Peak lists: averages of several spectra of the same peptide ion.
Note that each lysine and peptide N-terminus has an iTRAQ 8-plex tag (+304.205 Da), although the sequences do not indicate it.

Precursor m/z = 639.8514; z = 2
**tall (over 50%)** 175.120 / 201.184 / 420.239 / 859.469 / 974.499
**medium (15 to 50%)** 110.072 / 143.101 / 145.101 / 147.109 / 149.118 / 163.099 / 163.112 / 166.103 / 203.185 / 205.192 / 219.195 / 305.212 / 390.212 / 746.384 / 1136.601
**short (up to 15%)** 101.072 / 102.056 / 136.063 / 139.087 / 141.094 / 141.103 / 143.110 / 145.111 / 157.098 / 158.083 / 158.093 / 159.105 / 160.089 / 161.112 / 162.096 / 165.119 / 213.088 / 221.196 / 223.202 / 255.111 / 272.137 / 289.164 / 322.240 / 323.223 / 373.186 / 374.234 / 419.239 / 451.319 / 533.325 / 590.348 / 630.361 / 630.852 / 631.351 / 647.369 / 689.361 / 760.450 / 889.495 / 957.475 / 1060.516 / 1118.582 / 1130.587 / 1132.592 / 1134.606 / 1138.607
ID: DIGGLETNR, probability 99%
PTMs: only the fixed ones
Molecular formula: C46[13C]7H91N16[15N]O19
Calculated mass: 1277.6882 Da
Share of listed intensity explained: 38%
Protein: Type II NADH:quinone oxidoreductase (ndh, P00393)
Residues: 284-292
Assignments: 102.056 -> immonium E, 158.093 -> y1-NH3, 175.120 -> y1, 272.137 -> y2-NH3, 289.164 -> y2, 305.212 -> intact tag, 373.186 -> y3-NH3, 390.212 -> y3, 420.239 -> b1, 533.325 -> b2, 590.348 -> b3, 630.852 -> p-H2O^2, 631.351 -> p-NH3^2, 647.369 -> b4, 689.361 -> y6, 746.384 -> y7, 760.450 -> b5, 859.469 -> y8, 889.495 -> b6

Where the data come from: Taxon: Escherichia coli. Fragmentation was done with HCD.